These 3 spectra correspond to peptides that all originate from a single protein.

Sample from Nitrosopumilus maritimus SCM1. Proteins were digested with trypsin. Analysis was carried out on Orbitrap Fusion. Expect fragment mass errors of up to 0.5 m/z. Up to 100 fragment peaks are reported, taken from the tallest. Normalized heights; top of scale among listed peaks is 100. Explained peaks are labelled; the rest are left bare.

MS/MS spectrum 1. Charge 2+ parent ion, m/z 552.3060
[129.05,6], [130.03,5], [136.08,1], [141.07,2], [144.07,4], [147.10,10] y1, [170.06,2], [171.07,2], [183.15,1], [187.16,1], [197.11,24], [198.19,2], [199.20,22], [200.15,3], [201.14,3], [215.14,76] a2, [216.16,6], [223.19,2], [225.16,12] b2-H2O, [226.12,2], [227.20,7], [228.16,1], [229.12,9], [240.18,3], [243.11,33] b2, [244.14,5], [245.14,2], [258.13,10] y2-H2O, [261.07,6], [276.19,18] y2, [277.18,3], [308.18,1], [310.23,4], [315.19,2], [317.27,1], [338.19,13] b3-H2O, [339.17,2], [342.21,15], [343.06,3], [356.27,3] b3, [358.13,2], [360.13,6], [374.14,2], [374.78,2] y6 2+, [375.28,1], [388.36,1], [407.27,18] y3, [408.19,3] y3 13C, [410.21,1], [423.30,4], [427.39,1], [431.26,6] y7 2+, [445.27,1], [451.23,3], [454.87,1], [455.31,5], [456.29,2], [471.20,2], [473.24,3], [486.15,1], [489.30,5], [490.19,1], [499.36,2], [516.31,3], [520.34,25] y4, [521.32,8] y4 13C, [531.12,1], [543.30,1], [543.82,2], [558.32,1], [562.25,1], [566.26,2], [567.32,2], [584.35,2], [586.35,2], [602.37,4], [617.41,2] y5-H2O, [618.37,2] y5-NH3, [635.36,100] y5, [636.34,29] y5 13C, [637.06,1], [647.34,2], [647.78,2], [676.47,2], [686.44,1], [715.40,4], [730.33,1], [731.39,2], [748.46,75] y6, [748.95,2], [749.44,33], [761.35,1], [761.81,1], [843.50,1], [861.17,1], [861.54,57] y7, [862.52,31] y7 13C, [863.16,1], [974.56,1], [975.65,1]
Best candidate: ELLIDLMEK, 0.99

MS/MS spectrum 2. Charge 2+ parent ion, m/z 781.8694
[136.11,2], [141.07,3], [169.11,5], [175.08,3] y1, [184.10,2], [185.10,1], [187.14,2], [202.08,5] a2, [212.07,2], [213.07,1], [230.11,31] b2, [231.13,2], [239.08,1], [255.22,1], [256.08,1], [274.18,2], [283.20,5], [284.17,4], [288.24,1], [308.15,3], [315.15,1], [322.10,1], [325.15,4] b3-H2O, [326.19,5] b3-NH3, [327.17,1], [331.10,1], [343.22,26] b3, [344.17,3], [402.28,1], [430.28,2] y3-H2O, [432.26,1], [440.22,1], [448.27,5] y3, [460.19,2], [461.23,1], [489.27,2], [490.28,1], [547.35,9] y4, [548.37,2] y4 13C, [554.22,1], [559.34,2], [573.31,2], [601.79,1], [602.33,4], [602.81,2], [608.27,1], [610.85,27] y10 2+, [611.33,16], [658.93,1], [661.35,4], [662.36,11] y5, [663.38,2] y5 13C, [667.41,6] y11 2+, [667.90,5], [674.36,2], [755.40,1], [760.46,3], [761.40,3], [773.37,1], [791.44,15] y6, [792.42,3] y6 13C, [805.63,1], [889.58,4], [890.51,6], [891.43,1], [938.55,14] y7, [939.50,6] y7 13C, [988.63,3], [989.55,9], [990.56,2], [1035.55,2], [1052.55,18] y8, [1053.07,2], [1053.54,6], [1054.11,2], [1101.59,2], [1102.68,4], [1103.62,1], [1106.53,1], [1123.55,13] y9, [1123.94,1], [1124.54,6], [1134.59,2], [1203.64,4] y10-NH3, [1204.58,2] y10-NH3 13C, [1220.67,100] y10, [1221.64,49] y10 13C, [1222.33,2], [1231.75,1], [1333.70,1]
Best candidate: NDLPANFEDVC[+57.0215]LR, 0.99

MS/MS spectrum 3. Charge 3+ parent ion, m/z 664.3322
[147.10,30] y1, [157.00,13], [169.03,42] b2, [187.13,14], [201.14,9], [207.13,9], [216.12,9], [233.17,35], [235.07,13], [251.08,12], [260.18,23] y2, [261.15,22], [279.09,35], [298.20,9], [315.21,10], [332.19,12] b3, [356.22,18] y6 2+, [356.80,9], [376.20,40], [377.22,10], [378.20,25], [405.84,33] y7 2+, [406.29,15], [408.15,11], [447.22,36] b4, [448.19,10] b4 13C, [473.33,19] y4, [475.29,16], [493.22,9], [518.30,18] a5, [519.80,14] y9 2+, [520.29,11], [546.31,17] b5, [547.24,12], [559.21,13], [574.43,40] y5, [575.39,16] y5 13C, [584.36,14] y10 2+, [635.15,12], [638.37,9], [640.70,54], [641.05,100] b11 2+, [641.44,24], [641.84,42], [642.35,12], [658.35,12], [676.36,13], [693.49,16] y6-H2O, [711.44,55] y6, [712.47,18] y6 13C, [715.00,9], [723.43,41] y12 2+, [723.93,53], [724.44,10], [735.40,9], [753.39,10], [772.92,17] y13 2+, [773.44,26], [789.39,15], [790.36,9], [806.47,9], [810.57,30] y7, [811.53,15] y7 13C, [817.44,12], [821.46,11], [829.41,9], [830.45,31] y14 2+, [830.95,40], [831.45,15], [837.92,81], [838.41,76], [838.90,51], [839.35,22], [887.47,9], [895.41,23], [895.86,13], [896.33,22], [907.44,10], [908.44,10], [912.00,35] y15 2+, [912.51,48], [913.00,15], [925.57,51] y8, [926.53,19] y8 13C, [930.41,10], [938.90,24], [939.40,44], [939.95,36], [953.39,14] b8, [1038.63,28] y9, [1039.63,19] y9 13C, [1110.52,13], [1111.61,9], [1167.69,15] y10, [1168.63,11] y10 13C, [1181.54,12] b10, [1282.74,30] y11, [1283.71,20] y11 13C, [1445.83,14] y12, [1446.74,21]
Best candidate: APYDVYDELDVHTNVLK, 0.99

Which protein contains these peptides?
NADH dehydrogenase (Quinone) (Nmar_0279, A9A347).

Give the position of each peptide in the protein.
ELLIDLMEK (146-154), NDLPANFEDVCLR (172-184), APYDVYDELDVHTNVLK (244-260).

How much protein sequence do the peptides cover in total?
39/378 residues (10%).